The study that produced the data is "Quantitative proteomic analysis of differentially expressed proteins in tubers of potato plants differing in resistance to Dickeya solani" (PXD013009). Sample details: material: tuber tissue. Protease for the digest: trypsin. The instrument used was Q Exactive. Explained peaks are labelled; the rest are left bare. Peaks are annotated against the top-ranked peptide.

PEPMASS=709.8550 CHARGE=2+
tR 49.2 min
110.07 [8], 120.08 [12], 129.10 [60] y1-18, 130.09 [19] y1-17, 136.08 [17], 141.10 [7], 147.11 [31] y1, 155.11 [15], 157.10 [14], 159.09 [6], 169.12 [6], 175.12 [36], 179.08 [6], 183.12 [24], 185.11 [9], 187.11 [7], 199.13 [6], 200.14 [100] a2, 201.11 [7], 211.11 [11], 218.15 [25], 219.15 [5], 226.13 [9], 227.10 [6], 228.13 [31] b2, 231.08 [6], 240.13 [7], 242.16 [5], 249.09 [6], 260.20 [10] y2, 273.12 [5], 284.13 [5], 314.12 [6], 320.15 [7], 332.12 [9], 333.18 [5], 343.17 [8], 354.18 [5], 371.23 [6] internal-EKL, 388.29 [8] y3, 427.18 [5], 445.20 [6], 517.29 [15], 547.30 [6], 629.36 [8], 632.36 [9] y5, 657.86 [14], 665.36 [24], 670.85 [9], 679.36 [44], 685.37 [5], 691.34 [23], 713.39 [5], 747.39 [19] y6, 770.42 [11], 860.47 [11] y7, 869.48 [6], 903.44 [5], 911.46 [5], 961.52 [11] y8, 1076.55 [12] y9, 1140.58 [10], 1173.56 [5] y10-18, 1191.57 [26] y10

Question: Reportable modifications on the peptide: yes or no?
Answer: No.

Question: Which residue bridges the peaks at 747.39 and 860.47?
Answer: Gap of 113.08 observed, consistent with residue mass 113.08 for leucine or isoleucine (L/I).

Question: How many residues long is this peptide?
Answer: It contains 12 residues.

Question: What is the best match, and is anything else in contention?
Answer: NLDDTIDDEKLK
Reliability: 99%
Also possible: -